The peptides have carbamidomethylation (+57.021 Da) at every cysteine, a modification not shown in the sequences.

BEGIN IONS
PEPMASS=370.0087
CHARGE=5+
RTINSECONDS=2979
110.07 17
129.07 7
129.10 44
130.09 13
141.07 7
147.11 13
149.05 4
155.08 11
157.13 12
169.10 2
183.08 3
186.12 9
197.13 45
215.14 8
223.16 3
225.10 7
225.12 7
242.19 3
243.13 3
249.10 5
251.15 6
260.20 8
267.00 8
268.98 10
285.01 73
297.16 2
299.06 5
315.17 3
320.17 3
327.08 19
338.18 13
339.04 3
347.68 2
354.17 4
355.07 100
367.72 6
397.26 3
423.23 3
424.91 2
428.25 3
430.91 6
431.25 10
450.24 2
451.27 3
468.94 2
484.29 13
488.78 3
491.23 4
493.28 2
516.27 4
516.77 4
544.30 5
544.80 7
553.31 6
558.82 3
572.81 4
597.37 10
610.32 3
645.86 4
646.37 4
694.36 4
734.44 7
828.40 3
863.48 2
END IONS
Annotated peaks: y1 147.11; y2 260.20; y3 397.26; y4 484.29; y5 597.37; y6 734.44; y6(2+) 367.72; y7 863.48; y8(2+) 488.78; y9(2+) 553.31; y11(2+) 645.86; y11(3+) 430.91; b2 243.13; y1-H2O 129.10; y1-NH3 130.09; y2-H2O 242.19; y9-H2O(2+) 544.30; b2-H2O 225.12; b3-H2O 354.17; a2 215.14; internal GKE-H2O 297.16; internal GKE 315.17; internal HLS-H2O 320.17; internal HLS 338.18; internal LGKE 428.25; internal LSHI 451.27; internal LEHL 493.28; imm(H) 110.07; y11(3+) M+1 431.25; y9-H2O(2+) M+1 544.80; y11(2+) M+1 646.37
Top hit: ELEALGKELEHLSHIK [firm]
Modified residues: none
Molecular formula: C82H136N22O26
Matched intensity: 38%
Bonds covered: 11 of 15
Protein match: THO complex subunit 7 (THOC7, Q6I9Y2)
Protein positions: 138-153
Organism: Homo sapiens
Measured neutral mass: 1845.007 Da
Residues whose order the peaks leave open: E1-L2, E3-L5, G6-K7

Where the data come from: The biological material was derived from Homo sapiens. Proteolysis was carried out with trypsin. Fragmentation | HCD.